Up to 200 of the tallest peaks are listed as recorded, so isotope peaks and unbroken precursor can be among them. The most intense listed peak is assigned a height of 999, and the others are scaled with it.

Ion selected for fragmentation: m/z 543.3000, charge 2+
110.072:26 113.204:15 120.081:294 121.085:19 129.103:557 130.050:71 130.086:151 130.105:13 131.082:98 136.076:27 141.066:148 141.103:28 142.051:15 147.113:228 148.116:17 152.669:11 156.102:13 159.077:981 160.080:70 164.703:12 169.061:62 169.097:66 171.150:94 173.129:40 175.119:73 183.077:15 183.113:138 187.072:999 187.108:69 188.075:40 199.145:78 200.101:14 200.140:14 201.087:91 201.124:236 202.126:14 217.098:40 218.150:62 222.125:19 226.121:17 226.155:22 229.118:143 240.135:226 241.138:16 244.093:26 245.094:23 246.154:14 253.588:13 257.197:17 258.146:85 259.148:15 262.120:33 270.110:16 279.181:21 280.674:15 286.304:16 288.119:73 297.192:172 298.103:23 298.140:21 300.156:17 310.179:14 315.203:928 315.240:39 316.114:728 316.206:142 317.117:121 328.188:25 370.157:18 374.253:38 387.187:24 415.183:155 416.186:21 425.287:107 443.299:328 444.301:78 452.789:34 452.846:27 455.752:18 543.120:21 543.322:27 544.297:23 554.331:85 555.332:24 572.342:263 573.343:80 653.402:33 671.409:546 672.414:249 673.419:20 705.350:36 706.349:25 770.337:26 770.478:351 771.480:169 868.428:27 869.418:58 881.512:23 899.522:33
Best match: DAEVVEKPAK
Probability: 0.90
Mods: none
Intensity explained: 84%
Bonds covered: 8 of 9
Protein match: Negative elongation factor A (NELFA, Q9H3P2)
Location: 279-288
Taxon: Homo sapiens
Order not fixed by the main ion series: D1-A2
Peak annotations: y1-H2O+ = 129.103 | y1-NH3+ = 130.086 | y1-H2O+ M+1 = 130.105 | internal PA-CO = 141.103 | y1+ = 147.113 | y1+ M+1 = 148.116 | a2+ = 159.077 | a2+ M+1 = 160.080 | b2-H2O+ = 169.061 | internal PA = 169.097 | internal VV-CO = 171.150 | internal AE-H2O = 183.077 | b2+ = 187.072 | b2+ M+1 = 188.075 | internal VV = 199.145 | y2-H2O+ = 200.140 | internal AE = 201.087 | y2-NH3+ = 201.124 | y2-NH3+ M+1 = 202.126 | y2+ = 218.150 | internal KP = 226.155 | internal EV = 229.118 | internal EK-H2O = 240.135 | internal EK-H2O M+1 = 241.138 | internal EK = 258.146 | internal EK M+1 = 259.148 | a3+ = 288.119 | y3-H2O+ = 297.192 | b3-H2O+ = 298.103 | internal AEV = 300.156 | internal EVV-H2O = 310.179 | y3+ = 315.203 | b3+ = 316.114 | y3+ M+1 = 316.206 | b3+ M+1 = 317.117 | internal EVV = 328.188 | a4+ = 387.187 | b4+ = 415.183 | b4+ M+1 = 416.186 | y4-H2O+ = 425.287 | y4+ = 443.299 | y4+ M+1 = 444.301 | y5-H2O+ = 554.331 | y5-H2O+ M+1 = 555.332 | y5+ = 572.342 | y5+ M+1 = 573.343 | y6-H2O+ = 653.402 | y6+ = 671.409 | y6+ M+1 = 672.414 | y6+ M+2 = 673.419 | y7+ = 770.478 | y7+ M+1 = 771.480 | y8-H2O+ = 881.512 | y8+ = 899.522

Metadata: The sample analysed here came from Homo sapiens. Fragmentation was carried out by HCD.